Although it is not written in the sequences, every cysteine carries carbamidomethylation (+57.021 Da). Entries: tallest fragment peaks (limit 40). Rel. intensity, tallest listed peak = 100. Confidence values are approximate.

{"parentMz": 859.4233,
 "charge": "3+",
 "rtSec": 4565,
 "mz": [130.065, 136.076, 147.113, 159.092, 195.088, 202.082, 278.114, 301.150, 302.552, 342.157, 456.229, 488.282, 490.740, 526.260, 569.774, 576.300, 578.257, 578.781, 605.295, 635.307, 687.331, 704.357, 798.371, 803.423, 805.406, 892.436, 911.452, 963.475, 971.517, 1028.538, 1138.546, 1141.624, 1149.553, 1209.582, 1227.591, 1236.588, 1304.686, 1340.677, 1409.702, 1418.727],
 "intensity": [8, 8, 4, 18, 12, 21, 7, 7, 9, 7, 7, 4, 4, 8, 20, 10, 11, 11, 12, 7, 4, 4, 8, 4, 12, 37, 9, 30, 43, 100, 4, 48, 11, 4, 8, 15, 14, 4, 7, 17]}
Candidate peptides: {"GHFVGHYLSASALSWASTQNDSLK": "99%"}
Modified residues: none
Elemental formula: C115H170N32O36
Monoisotopic mass: 2575.2455 Da
Mass error: +1.0 ppm
Protein match: Uncharacterized protein (KK1_010387, A0A151TVQ5)
Taxon: Cajanus cajan
Residues the ladder does not order: G1-H2, V4-H6, S9-S11, N20-L23
Peak identities: 892.436 (y8) | 963.475 (y9) | 569.774 (b11-18^2+) | 159.092 (imm W) | 1236.588 (y11) | 805.406 (y7) | 605.295 (b12-18^2+) | 195.088 (b2) | 1149.553 (y10) | 578.781 (b11^2+) | 576.300 (y5) | 911.452 (b8) | 1227.591 (b12) | 136.076 (imm Y) | 798.371 (b7) | 526.260 (b10-18^2+) | 342.157 (b3) | 635.307 (b6) | 456.229 (b8^2+) | 1409.702 (b14-18) | 147.113 (y1) | 1340.677 (b13) | 490.740 (b9-18^2+) | 687.331 (y6-17) | 704.357 (y6) | 1138.546 (b11-18) | 1209.582 (b12-18)
Likely also present: SNVNYLGPASVEEIAR, 2+, precursor 859.94. Ions: 202.082 (b2) | 301.150 (b3) | 488.282 (y4) | 578.257 (b5) | 803.423 (y7) | 971.517 (y9) | 1028.538 (y10) | 1141.624 (y11) | 1304.686 (y12) | 1418.727 (y13)

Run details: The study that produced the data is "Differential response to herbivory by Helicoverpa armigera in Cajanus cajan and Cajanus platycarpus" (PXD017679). Derived from Cajanus cajan. Digestion protease: trypsin. Measurements were performed with Q Exactive HF as the instrument.